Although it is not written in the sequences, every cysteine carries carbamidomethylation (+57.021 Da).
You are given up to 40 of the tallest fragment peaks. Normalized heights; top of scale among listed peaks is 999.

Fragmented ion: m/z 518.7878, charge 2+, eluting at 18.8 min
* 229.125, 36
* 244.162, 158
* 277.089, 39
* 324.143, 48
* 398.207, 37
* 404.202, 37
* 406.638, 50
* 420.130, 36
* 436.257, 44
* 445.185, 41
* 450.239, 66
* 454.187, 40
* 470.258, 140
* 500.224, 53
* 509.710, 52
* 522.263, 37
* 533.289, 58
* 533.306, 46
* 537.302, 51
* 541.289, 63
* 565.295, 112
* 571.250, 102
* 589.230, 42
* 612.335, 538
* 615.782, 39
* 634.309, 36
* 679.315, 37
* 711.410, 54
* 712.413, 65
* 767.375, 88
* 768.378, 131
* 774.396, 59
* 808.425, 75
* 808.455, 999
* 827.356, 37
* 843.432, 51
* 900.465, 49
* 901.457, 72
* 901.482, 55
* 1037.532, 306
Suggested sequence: VEPVAAPEPK
Assignment confidence: 99%
Mods: none
Chemical formula: C47H77N11O15
Calculated mass: 1035.5601 Da
Precursor error: +1.0 ppm
Protein's organism: Caulobacter vibrioides
Observed mass: 1035.561 Da
Residues whose order the peaks leave open: V1-E2, P7-E8, P9-K10
Marked peaks: 244.162 [y2] | 470.258 [y4] | 541.289 [y5] | 612.335 [y6] | 711.410 [y7] | 808.455 [y8] | 436.257 [internal PVAAP] | 565.295 [internal PVAAPE]

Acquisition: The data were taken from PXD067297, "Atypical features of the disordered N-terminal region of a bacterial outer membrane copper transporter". In terms of species, the sample is from Caulobacter vibrioides NA1000. Experimental condition: strain: NA1000; medium: PYE. Cleavage enzyme: trypsin. The peptides were measured on timsTOF Pro.